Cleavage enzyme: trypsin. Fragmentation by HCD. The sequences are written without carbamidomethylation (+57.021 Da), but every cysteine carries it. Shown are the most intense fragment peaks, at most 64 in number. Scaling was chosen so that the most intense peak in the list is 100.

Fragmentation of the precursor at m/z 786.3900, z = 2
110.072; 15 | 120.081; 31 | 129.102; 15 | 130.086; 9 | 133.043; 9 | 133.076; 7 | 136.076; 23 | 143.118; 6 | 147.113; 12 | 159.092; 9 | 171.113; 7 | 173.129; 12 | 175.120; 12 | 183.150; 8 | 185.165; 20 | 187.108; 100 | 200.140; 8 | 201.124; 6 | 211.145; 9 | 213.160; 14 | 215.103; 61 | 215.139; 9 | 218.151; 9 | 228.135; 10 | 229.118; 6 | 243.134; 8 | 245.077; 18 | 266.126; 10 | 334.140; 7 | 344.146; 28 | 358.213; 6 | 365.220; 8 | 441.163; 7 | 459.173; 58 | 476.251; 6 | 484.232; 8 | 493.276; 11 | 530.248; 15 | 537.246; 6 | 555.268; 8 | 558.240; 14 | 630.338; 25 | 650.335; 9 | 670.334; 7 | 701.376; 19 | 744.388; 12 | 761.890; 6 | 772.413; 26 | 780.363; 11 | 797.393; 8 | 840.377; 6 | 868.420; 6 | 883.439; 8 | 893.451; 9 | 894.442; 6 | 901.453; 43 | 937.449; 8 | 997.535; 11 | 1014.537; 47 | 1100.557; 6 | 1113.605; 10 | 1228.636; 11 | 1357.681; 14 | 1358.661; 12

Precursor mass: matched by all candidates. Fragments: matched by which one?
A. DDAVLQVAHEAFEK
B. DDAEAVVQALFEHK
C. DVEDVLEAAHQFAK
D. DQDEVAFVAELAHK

The answer is C.

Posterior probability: 99%
Interpreted peaks:
mz,ion
110.07,immonium H
120.08,immonium F
129.10,y1-H2O
130.09,y1-NH3
147.11,y1
185.17,int VL-CO
187.11,a2
200.14,y2-H2O
201.12,y2-NH3
213.16,int VL
215.10,b2
215.14,int LE-CO
218.15,y2
229.12,int VE
243.13,int LE
245.08,int ED
266.13,int HQ
344.15,b3
365.22,y3
441.16,b4-H2O
459.17,b4
476.25,y4-NH3
484.23,int AHQF
493.28,y4
530.25,a5
558.24,b5
630.34,y5
670.33,y12-H2O^2+
701.38,y6
772.41,y7
883.44,y8-H2O
901.45,y8
1014.54,y9
1113.61,y10
1228.64,y11
1357.68,y12